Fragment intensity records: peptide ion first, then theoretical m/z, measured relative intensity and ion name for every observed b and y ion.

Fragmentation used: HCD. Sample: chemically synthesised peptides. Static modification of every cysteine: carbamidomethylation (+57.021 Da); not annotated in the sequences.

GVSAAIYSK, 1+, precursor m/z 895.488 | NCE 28
(147.113) 5 "y1"
(234.145) 12 "y2"
(244.129) 6 "b3"
(315.166) 12 "b4"
(386.203) 98 "b5"
(397.208) 100 "y3"
(499.287) 52 "b6"
(510.292) 49 "y4"
(581.329) 22 "y5"
(652.366) 15 "y6"
(662.351) 19 "b7"
(739.398) 29 "y7"

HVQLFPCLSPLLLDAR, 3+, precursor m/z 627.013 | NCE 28
(175.119) 4 "y1"
(237.135) 7 "b2"
(246.156) 16 "y2"
(399.248) 52 "y7^2"
(441.718) 10 "b7^2"
(442.764) 13 "y8^2"
(474.267) 13 "y4"
(478.277) 13 "b4"
(498.260) 9 "b8^2"
(541.776) 17 "b9^2"
(587.351) 18 "y5"
(625.346) 68 "b5"
(627.847) 48 "y11^2"
(700.435) 9 "y6"
(797.488) 100 "y7"
(882.429) 27 "b7"
(884.520) 38 "y8"
(995.513) 15 "b8"
(997.604) 15 "y9"
(1082.545) 15 "b9"

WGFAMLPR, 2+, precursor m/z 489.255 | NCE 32
(175.119) 5 "y1"
(244.108) 31 "b2"
(272.172) 18 "y2"
(385.256) 16 "y3"
(391.176) 9 "b3"
(462.214) 2 "b4"
(516.296) 36 "y4"
(587.333) 62 "y5"
(593.254) 1 "b5"
(734.402) 54 "y6"
(791.423) 100 "y7"

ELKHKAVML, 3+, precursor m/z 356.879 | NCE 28
(132.102) 100 "y1"
(263.142) 4 "y2"
(403.748) 14 "b7^2"
(413.752) 27 "y7^2"
(469.268) 11 "b8^2"
(707.420) 7 "b6"
(806.488) 7 "b7"